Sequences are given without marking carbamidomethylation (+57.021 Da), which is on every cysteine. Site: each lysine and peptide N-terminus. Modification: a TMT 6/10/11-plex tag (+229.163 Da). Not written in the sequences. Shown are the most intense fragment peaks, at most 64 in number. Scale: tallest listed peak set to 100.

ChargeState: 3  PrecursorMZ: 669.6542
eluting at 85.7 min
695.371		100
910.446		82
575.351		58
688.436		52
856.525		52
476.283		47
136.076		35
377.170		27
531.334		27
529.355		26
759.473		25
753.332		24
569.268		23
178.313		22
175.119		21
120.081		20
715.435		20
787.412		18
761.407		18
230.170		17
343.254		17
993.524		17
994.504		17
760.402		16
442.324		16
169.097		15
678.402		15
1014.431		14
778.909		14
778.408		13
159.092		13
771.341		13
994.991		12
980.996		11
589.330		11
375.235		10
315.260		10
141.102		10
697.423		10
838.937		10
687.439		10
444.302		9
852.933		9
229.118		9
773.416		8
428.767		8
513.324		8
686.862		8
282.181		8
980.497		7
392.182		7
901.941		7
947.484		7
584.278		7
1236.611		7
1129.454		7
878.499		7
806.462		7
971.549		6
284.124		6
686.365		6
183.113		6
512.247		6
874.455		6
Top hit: LVSWYDNEW(ox)GYSSR [high, 90%]
Modifications: oxidation on W9; Chemical formula: C89[13C]4H128N21[15N]O28; Error: +1.7 ppm; Matched intensity: 29%; Neutral mass: 2005.941 Da
Matched peaks:
695.371		100 "unknown"
910.446		82 "unknown"
575.351		58 "unknown"
688.436		52 "unknown"
856.525		52 "unknown"
476.283		47 "unknown"
136.076		35 "imm. Y"
377.170		27 "y6-H2O(2+)"
531.334		27 "unknown"
529.355		26 "b3"
759.473		25 "unknown"
753.332		24 "y6-H2O"
569.268		23 "y5"
178.313		22 "unknown"
175.119		21 "y1"
120.081		20 "unknown"
715.435		20 "b4"
787.412		18 "unknown"
761.407		18 "unknown"
230.170		17 "cleaved tag"
343.254		17 "b1"
993.524		17 "b6"
994.504		17 "unknown"
760.402		16 "unknown"
442.324		16 "b2"
169.097		15 "unknown"
678.402		15 "unknown"
1014.431		14 "y8"
778.909		14 "unknown"
778.408		13 "unknown"
159.092		13 "imm. W"
771.341		13 "y6"
994.991		12 "unknown"
980.996		11 "unknown"
589.330		11 "unknown"
375.235		10 "unknown"
315.260		10 "a1"
141.102		10 "unknown"
697.423		10 "b4-H2O"
838.937		10 "unknown"
687.439		10 "a4"
444.302		9 "unknown"
852.933		9 "unknown"
229.118		9 "unknown"
773.416		8 "unknown"
428.767		8 "unknown"
513.324		8 "unknown"
686.862		8 "unknown"
282.181		8 "unknown"
980.497		7 "unknown"
392.182		7 "unknown"
901.941		7 "unknown"
947.484		7 "unknown"
584.278		7 "unknown"
1236.611		7 "b8"
1129.454		7 "y9"
878.499		7 "b5"
806.462		7 "unknown"
971.549		6 "unknown"
284.124		6 "unknown"
686.365		6 "unknown"
183.113		6 "unknown"
512.247		6 "y4"
874.455		6 "unknown"

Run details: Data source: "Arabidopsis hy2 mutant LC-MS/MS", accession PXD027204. The sample material stems from Arabidopsis thaliana. Proteins were digested with trypsin. Tandem mass spectra were obtained on Orbitrap Fusion Lumos by means of HCD fragmentation.